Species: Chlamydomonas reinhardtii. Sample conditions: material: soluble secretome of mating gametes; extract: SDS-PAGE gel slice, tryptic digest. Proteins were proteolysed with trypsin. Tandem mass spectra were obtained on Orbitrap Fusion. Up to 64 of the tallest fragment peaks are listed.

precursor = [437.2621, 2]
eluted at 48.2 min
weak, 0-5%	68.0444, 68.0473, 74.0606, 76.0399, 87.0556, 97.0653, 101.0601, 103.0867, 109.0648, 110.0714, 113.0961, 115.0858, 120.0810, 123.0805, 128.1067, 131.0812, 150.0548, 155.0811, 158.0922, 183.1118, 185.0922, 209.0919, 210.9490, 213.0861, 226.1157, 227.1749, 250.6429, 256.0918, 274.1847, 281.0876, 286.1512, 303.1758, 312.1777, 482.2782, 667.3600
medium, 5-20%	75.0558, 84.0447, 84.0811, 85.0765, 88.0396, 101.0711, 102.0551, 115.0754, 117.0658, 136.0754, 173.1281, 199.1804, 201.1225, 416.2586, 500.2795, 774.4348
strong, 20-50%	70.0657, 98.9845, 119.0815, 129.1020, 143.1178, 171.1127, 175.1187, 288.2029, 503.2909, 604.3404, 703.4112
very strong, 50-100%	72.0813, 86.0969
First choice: VAVTSLGAR
Probability: 99%
Molecular formula: C37H68N12O12 | Error: +1.9 ppm | Explained intensity: 53% | Cleavages seen: 7 of 8 | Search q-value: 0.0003 | Protein: Carbohydrate kinase PfkB domain-containing protein (CHLRE_07g331800v5, A0A2K3DJZ6) | Residues: 270-278 | Order not fixed by the main ion series: G7-A8
Fragment annotation: {"175.12": "y1", "303.18": "y3", "416.26": "y4", "503.29": "y5", "604.34": "y6", "703.41": "y7", "774.43": "y8", "171.11": "b2", "158.09": "y1-NH3", "286.15": "y3-NH3", "143.12": "a2", "173.13": "int. VT-CO", "183.11": "int. VT-H2O", "201.12": "int. VT", "72.08": "imm V", "74.06": "imm T", "86.10": "imm L/I"}